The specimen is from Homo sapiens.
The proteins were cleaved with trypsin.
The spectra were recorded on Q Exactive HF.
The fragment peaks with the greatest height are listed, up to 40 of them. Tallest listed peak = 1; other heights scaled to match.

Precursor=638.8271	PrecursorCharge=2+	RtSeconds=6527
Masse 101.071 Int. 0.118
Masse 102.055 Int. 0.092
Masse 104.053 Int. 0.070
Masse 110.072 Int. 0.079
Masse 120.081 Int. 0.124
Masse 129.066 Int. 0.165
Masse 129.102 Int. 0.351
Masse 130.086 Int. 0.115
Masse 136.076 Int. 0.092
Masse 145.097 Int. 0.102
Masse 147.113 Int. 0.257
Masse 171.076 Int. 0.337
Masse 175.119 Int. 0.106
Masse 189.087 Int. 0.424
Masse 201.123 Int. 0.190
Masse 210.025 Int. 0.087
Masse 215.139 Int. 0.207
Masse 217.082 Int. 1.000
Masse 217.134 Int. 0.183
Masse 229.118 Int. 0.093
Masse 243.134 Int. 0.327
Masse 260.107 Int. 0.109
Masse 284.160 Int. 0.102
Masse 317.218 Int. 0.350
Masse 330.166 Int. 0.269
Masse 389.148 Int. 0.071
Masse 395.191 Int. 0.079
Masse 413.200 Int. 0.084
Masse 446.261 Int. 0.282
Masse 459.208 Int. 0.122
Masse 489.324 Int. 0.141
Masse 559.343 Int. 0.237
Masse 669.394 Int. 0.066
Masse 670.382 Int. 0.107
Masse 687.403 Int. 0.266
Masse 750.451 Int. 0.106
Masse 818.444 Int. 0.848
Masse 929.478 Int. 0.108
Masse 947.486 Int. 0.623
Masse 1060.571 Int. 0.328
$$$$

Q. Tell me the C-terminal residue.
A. That is lysine (K).

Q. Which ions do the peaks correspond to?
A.
147.113,y1 +K
317.218,y3 +GL
446.261,y4 +E
559.343,y5 +I
687.403,y6 +Q
818.444,y7 +M
947.486,y8 +E
1060.571,y9 +L
217.082,b2 +TD
330.166,b3 +L
459.208,b4 +E
129.102,y1-H2O
130.086,y1-NH3
669.394,y6-H2O
670.382,y6-NH3
929.478,y8-H2O
189.087,a2
201.123,int. DL-CO
215.139,int. LE-CO
229.118,int. DL
243.134,int. LE
260.107,int. MQ
389.148,int. EMQ
101.071,imm(Q)
102.055,imm(E)
104.053,imm(M)

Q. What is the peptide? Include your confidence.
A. TDLEMQIEGLK (confident, 99%)

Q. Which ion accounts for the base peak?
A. The m/z 217.082 peak is b2, meaning the first 2 residues (TD), charge 1+.